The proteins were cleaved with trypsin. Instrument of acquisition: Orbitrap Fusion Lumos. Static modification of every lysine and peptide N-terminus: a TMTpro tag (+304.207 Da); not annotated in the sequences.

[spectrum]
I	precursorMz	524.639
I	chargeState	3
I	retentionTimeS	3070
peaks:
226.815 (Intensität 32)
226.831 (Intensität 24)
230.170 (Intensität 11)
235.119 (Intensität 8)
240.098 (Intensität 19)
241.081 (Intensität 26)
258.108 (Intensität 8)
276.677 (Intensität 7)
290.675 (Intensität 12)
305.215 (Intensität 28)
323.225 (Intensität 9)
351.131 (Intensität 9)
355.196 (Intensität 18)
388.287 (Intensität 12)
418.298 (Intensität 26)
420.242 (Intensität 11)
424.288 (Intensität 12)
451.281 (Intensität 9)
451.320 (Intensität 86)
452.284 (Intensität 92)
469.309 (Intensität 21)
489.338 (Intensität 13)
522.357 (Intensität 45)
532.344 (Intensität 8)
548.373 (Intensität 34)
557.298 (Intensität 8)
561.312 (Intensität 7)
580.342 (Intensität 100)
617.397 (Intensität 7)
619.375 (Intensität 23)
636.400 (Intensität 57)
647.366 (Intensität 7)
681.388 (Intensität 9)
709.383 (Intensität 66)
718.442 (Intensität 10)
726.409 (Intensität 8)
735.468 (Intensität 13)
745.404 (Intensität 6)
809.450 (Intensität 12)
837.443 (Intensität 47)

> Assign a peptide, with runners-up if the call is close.
#1 FQEQVNAK [99%]

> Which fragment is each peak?
580.342 [b2+], 452.284 [b1+], 451.320 [y1+], 709.383 [b3+], 636.400 [y3+], 837.443 [b4+], 522.357 [y2+], 305.215 [tag ion], 619.375 [y3-NH3+], 240.098 [int(QE-H2O)], 735.468 [y4+], 809.450 [a4+], 424.288 [a1+], 718.442 [y4-NH3+], 681.388 [a3+], 258.108 [int(QE)]

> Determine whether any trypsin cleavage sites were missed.
No missed sites.

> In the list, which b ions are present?
b1, b2, b3 and b4.

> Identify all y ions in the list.
y1, y2, y3 and y4.

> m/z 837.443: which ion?
That's b4+ at m/z 837.443, in other words the first 4 residues (FQEQ), charge 1+.